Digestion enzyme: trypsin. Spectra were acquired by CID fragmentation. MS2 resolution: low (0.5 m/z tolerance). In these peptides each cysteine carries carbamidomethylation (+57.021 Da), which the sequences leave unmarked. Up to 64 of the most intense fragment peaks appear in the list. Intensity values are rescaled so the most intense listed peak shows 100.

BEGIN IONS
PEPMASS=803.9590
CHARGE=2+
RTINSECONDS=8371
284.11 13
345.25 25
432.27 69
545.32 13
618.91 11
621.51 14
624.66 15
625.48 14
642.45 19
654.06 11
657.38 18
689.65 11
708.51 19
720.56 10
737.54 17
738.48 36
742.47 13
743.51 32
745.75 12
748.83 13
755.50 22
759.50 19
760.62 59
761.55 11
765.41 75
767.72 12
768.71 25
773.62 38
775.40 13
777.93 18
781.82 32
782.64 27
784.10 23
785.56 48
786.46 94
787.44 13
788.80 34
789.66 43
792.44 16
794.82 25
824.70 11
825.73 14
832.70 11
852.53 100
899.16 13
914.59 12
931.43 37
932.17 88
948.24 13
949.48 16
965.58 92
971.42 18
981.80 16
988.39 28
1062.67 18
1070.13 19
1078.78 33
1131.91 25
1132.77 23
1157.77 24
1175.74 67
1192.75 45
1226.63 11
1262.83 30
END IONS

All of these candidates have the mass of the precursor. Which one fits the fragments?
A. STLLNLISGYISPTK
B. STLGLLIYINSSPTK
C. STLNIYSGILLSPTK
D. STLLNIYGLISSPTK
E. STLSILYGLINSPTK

A (STLLNLISGYISPTK).

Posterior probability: 0.99
Peak labels: 345.25: y3 | 432.27: y4 | 545.32: y5 | 708.51: y6 | 765.41: y7 | 852.53: y8 | 965.58: y9 | 1078.78: y10 | 1192.75: y11 | 760.62: y14^2 | 642.45: b6 | 755.50: b7 | 1062.67: b10 | 1175.74: b11 | 1262.83: b12 | 737.54: b7-H2O | 738.48: b7-NH3 | 1157.77: b11-H2O